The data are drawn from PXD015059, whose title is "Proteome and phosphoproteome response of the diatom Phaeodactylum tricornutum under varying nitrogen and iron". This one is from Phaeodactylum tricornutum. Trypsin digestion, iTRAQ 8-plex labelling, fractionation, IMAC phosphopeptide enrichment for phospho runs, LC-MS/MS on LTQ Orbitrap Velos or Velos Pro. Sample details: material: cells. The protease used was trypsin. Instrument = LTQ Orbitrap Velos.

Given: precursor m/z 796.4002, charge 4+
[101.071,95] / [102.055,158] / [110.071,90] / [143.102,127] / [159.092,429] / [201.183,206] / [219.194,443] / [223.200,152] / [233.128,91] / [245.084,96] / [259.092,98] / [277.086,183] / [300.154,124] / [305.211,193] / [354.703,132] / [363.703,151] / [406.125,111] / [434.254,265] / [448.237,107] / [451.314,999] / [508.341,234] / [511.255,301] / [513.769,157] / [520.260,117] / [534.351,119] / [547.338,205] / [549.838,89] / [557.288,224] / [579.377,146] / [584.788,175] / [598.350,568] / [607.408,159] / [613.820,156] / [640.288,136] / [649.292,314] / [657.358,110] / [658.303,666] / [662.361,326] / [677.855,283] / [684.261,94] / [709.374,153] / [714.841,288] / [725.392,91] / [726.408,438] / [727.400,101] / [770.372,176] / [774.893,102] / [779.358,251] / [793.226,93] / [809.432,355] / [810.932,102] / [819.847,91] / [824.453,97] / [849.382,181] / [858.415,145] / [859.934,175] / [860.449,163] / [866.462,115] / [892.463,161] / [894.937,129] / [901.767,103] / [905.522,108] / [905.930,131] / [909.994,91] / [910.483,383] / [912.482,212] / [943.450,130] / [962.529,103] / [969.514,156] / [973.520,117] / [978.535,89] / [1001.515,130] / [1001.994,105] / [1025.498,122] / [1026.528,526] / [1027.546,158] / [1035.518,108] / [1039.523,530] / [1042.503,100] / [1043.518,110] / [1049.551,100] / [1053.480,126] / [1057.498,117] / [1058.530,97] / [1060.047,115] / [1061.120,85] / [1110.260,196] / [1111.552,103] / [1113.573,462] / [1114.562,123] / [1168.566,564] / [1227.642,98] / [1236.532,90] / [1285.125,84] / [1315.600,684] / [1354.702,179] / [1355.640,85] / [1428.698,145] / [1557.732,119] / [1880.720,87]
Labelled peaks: 451.314 y1+ +K(+304.21); 598.350 y2+ +M(+15.99); 726.408 y3+ +Q; 363.703 y3++; 912.482 y4+ +W; 969.514 y5+ +G; 1026.528 y6+ +G; 513.769 y6++; 1113.573 y7+ +S; 557.288 y7++; 613.820 y8++ +L; 1354.702 y10+ +GA; 677.855 y10++; 434.254 b1+ +(+304.21)-E; 547.338 b2+ +L; 662.361 b3+ +D; 809.432 b4+ +F; 910.483 b5+ +T; 1039.523 b6+ +E; 1168.566 b7+ +E; 1315.600 b8+ +M(+15.99); 1428.698 b9+ +L; 1557.732 b10+ +E; 534.351 y2-CH4SO+; 709.374 y3-NH3+; 448.237 y4-NH3++; 962.529 y6-CH4SO+; 725.392 y11-H2O++; 892.463 b5-H2O+; 259.092 EE internal; 277.086 EM(+15.99) internal; 300.154 LEG internal; 406.125 EEM(+15.99) internal; 101.071 Imm-Q; 102.055 Imm-E; 159.092 Imm-W; 305.211 tag ion
Match: (+304.21)-ELDFTEEM(+15.99)LEGTIGALSGGWQM(+15.99)K(+304.21) - 99%
Modifications: an iTRAQ 8-plex tag on the N-terminus, oxidation on M8, oxidation on M22 and an iTRAQ 8-plex tag on K23; Calculated mass: 3181.5773 Da; Explained intensity: 53%; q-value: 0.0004; From protein: ABC transporter domain-containing protein (PTTT1_LOCUS4384, A0A8J9TDT9); Species: Phaeodactylum tricornutum; Residues the ladder does not order: G11-I13, G14-A15